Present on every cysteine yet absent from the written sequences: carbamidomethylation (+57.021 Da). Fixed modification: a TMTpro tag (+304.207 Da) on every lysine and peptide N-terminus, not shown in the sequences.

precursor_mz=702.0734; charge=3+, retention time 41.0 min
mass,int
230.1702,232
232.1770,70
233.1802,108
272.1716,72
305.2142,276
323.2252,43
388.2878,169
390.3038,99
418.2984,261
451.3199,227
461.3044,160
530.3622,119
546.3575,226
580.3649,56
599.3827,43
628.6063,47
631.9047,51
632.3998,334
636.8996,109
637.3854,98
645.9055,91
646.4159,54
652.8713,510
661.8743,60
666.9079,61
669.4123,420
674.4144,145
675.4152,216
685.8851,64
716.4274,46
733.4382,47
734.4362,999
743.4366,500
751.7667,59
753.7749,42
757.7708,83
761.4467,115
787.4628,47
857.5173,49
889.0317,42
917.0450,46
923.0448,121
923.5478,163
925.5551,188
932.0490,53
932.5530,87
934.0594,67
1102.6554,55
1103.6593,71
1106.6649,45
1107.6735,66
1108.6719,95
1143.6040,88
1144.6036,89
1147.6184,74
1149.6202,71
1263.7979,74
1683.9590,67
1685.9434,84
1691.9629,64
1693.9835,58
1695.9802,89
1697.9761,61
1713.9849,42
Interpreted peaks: {"451.3199": "y1 +K", "580.3649": "y2 +E", "637.3854": "y3 +G", "734.4362": "y4 +P", "1263.7979": "y6 +PK", "632.3998": "y6++", "418.2984": "b1 +L", "546.3575": "b2 +Q", "674.4144": "b3 +Q", "685.8851": "b6++ +S[Phospho]PK", "716.4274": "y4-H2O", "666.9079": "y7-H3PO4++", "743.4366": "b4-H3PO4", "636.8996": "b6-H3PO4++", "390.3038": "a1", "646.4159": "a3", "669.4123": "precursor-H3PO4+++", "530.3622": "internal-PK", "305.2142": "whole tag"}
Possible sequences:
  LQQS[Phospho]PKPGEK: 99%
Modifications: phosphorylation on S4; Precursor mass error: +3.5 ppm; Explained intensity: 50%; Cleavages seen: 8 of 9; From protein: TRAF3-interacting protein 1 (TRAF3IP1, Q8TDR0); Protein positions: 554-563; Taxon: Homo sapiens

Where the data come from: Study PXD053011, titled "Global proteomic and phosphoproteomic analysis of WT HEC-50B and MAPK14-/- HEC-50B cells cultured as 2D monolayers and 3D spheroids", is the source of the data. Taxon: Homo sapiens. Proteins were digested with trypsin. The fragmentation method was HCD, and the measurements were made on Orbitrap Exploris 480.